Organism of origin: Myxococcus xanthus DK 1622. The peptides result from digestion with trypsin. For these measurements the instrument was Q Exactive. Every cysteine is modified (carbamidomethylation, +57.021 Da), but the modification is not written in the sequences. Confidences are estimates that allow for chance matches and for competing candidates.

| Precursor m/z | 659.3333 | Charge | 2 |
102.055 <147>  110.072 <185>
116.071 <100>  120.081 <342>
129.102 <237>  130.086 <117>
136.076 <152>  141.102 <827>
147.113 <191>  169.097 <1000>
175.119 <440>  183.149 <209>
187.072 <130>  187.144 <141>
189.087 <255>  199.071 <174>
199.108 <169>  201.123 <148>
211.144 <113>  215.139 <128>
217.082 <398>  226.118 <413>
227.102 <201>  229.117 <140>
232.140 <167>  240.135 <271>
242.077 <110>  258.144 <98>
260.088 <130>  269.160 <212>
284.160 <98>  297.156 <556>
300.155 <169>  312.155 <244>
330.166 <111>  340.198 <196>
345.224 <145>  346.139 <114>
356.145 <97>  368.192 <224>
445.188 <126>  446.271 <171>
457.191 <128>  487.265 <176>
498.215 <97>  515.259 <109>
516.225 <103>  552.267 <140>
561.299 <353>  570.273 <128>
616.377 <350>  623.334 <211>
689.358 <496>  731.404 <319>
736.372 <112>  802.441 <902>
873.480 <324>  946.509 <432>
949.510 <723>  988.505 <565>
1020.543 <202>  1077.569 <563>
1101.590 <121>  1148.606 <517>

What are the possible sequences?
DTLDALQSELGR (99%)

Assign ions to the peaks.
m/z 102.06: immonium E
m/z 175.12: y1
m/z 189.09: a2
m/z 199.07: b2-H2O
m/z 217.08: b2
m/z 232.14: y2
m/z 300.16: internal-LDA
m/z 312.16: b3-H2O
m/z 330.17: b3
m/z 345.22: y3
m/z 445.19: b4
m/z 498.22: b5-H2O
m/z 516.23: b5
m/z 561.30: y5
m/z 689.36: y6
m/z 802.44: y7
m/z 873.48: y8
m/z 988.51: y9
m/z 1101.59: y10

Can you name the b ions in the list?
b2, b3, b4 and b5.

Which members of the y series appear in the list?
y1, y2, y3, y5, y6, y7, y8, y9 and y10.

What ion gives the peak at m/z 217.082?
m/z 217.082: b2, the first 2 residues (DT), charge 1+.

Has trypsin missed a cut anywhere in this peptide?
No.